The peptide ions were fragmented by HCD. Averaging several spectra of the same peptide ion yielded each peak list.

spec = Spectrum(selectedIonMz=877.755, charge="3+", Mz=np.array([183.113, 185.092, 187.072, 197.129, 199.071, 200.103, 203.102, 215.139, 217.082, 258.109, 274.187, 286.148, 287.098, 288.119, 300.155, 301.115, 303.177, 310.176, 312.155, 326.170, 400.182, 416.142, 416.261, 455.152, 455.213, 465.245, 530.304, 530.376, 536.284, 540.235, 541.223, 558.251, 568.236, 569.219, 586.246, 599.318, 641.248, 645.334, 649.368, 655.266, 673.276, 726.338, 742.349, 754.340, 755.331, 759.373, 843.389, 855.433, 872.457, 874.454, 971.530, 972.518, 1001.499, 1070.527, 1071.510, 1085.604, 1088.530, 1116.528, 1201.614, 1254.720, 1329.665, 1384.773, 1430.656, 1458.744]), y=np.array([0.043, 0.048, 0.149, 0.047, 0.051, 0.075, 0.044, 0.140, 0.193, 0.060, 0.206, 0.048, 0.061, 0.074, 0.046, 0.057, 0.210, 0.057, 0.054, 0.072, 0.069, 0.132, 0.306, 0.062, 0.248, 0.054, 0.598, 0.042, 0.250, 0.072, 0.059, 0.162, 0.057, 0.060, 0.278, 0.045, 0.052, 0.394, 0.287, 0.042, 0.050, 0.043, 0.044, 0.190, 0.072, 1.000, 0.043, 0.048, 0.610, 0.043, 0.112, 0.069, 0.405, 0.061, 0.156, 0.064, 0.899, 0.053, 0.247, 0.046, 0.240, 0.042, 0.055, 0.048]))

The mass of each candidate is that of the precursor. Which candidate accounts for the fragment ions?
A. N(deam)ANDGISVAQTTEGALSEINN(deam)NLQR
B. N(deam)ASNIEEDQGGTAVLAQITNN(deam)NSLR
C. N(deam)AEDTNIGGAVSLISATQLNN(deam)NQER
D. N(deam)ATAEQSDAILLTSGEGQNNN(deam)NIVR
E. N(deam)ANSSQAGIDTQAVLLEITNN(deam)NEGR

Candidate A: N(deam)ANDGISVAQTTEGALSEINN(deam)NLQR. How many b and y ions match? 17 for A, 2 for B, 1 for C, 5 for D and 2 for E.

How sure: 0.85
Also possible: N(deam)ANDGISVAQTTEGALSEINNN(deam)LQR (confidence 0.05)
Matched peaks, taking the likeliest candidate:
  303.18 y2+
  416.26 y3+
  530.30 y4+
  645.33 y5+
  759.37 y6+
  872.46 y7+
  1001.50 y8+
  1088.53 y9+
  1201.61 y10+
  1329.67 y12+
  187.07 b2+
  301.12 b3+
  416.14 b4+
  586.25 b6+
  673.28 b7+
  843.39 b9+
  1430.66 b15+
  286.15 y2-NH3+
  742.35 y6-NH3+
  855.43 y7-NH3+
  1070.53 y9-H2O+
  1071.51 y9-NH3+
  455.15 b5-H2O+
  568.24 b6-H2O+
  569.22 b6-NH3+
  655.27 b7-H2O+
  754.34 b8-H2O+
  558.25 a6+
  185.09 internal TT-H2O
  199.07 internal SE-H2O
  200.10 internal AQ
  203.10 internal TT
  217.08 internal SE
  258.11 internal EGA
  287.10 internal NDG
  288.12 internal TEG
  400.18 internal NDGI
  755.33 b8-H2O+ isotope